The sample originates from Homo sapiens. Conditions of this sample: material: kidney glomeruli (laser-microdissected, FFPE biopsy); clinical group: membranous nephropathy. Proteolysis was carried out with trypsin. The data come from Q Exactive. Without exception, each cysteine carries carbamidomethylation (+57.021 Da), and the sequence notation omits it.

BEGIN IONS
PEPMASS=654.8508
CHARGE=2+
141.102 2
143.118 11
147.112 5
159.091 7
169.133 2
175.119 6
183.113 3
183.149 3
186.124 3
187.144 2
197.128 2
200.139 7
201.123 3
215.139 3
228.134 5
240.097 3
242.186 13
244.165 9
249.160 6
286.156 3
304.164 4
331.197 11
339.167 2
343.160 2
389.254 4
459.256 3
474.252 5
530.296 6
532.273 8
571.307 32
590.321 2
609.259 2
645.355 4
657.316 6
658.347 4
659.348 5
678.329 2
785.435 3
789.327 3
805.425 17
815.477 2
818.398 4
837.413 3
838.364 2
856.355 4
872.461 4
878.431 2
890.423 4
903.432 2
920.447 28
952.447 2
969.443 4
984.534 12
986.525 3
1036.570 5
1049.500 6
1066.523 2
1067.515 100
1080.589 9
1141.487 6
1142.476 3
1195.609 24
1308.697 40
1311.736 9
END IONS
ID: LKFDFQAQSPK, 99%
Mass error: -0.3 ppm | Bond coverage: 10 of 10 | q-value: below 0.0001 | Protein: Vinexin (SORBS3, O60504) | Location: 387-397 | Organism: Homo sapiens | Order not shown by the fragments: none
Identified fragments:
147.11 → y1
244.17 → y2
331.20 → y3
459.26 → y4
530.30 → y5
658.35 → y6
805.43 → y7
920.45 → y8
1067.52 → y9
1195.61 → y10
242.19 → b2
389.25 → b3
1049.50 → y9-H2O
1308.70 → parent